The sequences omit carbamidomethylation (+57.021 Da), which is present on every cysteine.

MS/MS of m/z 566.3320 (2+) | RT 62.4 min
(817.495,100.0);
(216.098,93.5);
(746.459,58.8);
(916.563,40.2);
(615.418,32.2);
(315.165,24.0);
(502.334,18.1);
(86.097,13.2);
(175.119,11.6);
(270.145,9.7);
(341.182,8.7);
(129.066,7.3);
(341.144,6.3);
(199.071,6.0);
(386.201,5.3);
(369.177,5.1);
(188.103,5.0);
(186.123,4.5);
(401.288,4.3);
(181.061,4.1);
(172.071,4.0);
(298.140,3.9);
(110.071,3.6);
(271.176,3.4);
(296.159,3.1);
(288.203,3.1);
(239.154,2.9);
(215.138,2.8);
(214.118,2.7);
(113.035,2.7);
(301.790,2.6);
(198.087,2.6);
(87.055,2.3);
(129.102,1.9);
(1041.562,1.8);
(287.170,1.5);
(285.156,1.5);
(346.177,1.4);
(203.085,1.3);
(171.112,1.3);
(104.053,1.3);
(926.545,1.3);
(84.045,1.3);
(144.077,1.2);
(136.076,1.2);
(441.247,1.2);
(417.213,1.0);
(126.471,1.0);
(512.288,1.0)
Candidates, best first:
1) TNVAMLTILR (confidence 0.99)
Chemical formula: C49H90N14O14S
Theoretical neutral mass: 1130.6482 Da
Error: +1.1 ppm
Backbone bonds with an ion: 8 of 9
Protein match: RNA helicase (SMACR_04342, A0A8S9A3V3)
Protein positions: 560-569
Species: Sordaria macrospora
Neutral mass: 1130.649 Da
Stretches of unproven order: T1-N2
Annotation: 175.119 y_1 +R, 288.203 y_2 +L, 401.288 y_3 +I, 502.334 y_4 +T, 615.418 y_5 +L, 746.459 y_6 +M, 817.495 y_7 +A, 916.563 y_8 +V, 216.098 b_2 +TN, 315.165 b_3 +V, 386.201 b_4 +A, 271.176 y_2-NH3, 198.087 b_2-H2O, 199.071 b_2-NH3, 298.140 b_3-NH3, 369.177 b_4-NH3, 188.103 a_2, 287.170 a_3, 171.112 VA internal, 186.123 NV-CO internal, 203.085 AM internal, 214.118 NV internal, 215.138 LT internal, 285.156 NVA internal, 346.177 MLT internal, 417.213 AMLT internal, 86.097 L/I immonium, 87.055 N immonium, 104.053 M immonium

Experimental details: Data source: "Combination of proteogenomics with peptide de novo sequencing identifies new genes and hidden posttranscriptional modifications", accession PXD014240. The analysed material came from Sordaria macrospora. Recorded for this sample: strain: R19027 (wild type); genotype: wild type; genome: PRJNA391581; material: mycelium; time: 7 days; medium: BMM liquid medium; method: trypsin digestion, pH 8. Proteolytic enzyme: trypsin.